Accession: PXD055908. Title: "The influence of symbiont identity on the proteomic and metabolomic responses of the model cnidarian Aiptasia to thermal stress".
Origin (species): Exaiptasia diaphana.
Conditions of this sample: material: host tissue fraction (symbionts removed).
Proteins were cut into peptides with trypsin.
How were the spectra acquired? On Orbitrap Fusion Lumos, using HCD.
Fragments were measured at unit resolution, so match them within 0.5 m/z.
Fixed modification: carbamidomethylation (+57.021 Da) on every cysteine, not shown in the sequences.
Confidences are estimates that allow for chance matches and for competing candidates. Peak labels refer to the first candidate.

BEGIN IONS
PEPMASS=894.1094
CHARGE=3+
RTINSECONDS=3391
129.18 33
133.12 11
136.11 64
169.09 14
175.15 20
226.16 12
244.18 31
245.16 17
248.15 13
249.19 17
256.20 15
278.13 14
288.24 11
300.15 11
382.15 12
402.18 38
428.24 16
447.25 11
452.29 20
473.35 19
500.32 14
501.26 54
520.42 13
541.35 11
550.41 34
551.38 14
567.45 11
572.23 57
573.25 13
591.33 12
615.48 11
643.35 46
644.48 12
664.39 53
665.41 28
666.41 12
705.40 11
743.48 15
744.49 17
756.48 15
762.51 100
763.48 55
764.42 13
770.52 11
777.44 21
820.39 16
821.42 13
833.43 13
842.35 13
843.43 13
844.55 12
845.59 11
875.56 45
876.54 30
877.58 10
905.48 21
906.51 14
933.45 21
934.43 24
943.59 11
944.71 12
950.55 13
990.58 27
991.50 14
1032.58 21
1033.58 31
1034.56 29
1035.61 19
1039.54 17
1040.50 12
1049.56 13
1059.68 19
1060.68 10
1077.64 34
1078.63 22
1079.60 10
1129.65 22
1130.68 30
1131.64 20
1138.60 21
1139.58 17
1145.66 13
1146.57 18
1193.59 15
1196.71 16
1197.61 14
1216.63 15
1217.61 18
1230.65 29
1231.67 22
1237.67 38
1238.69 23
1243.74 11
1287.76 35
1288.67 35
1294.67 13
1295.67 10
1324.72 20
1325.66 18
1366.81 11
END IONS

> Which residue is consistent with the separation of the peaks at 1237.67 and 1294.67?
Observed 57.00, residue mass 57.02, matched to glycine (G).

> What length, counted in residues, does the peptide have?
Peptide length = 23 residues.

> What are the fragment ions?
136.11,immonium Y
175.15,y1+
249.19,a2+
452.29,y3+
520.42,b8++
567.45,y4+ or y9++
664.39,y5+
665.41,y5+ M+1
777.44,y6+
843.43,a6+
905.48,y7+
906.51,y7+ M+1
1034.56,y8+
1035.61,y8+ M+1
1039.54,b8+
1040.50,b8+ M+1
1138.60,b9+
1139.58,b9+ M+1
1196.71,b21++
1230.65,y10+
1231.67,y10+ M+1
1237.67,b10+
1238.69,b10+ M+1
1287.76,y11+
1288.67,y11+ M+1
1294.67,b11+
1295.67,b11+ M+1

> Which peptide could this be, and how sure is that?
  YIYDRCPAVVGVGPVEQLPDYNR, confident, 99%